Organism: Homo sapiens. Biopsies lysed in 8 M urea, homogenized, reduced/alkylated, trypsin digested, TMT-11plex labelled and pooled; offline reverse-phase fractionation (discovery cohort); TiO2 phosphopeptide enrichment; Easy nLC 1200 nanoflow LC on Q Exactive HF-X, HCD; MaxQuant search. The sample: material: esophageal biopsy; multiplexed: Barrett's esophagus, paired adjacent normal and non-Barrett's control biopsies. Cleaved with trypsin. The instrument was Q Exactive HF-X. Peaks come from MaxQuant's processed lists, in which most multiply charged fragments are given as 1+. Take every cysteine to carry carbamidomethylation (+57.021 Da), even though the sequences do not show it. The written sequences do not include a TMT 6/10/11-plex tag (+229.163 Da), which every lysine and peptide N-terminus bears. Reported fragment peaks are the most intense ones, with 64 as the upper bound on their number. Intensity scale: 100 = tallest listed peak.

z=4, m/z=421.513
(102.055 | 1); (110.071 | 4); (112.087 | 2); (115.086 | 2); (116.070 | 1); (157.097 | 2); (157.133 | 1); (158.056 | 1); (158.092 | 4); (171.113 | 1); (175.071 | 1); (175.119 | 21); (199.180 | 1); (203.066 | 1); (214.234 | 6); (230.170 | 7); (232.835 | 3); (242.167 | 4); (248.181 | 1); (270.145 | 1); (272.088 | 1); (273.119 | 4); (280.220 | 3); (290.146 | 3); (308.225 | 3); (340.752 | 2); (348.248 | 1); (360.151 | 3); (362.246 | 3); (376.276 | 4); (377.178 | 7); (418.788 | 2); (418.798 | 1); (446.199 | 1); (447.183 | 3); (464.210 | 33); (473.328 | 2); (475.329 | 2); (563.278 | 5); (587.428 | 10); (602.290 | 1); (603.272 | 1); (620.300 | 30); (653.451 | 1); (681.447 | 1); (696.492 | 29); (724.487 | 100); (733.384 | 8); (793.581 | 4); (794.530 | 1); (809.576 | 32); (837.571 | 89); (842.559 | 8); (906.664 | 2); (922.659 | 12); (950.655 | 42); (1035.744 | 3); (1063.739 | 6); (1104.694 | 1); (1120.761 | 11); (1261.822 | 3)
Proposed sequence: KHLLIGVSSDR
Assignment confidence: confident, 99%
PTMs: only the fixed ones | Share of listed intensity explained: 88% | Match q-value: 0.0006 | Protein match: ATP synthase F(1) complex subunit gamma, mitochondrial (ATP5F1C, P36542) | Residues: 90-100 | Organism: Homo sapiens | Measured neutral mass: 1682.023 Da | Order taken from the database: none
Annotated peaks: 110.071 = imm H | 112.087 = imm R-NH3 | 157.097 = GV internal | 158.092 = y1-NH3 | 171.113 = IG internal | 175.071 = SS internal | 175.119 = y1 | 203.066 = SD internal | 230.170 = intact tag | 242.167 = b2^3 | 273.119 = y2-NH3 | 290.146 = y2 | 360.151 = y3-NH3 | 377.178 = y3 | 446.199 = y4-H2O | 447.183 = y4-NH3 | 464.210 = y4 | 563.278 = y5 | 587.428 = b1 | 602.290 = y6-H2O | 603.272 = y6-NH3 | 620.300 = y6 | 696.492 = a2 | 724.487 = b2 | 733.384 = y7 | 809.576 = a3 | 837.571 = b3 | 922.659 = a4 | 950.655 = b4 | 1035.744 = a5 | 1063.739 = b5 | 1120.761 = b6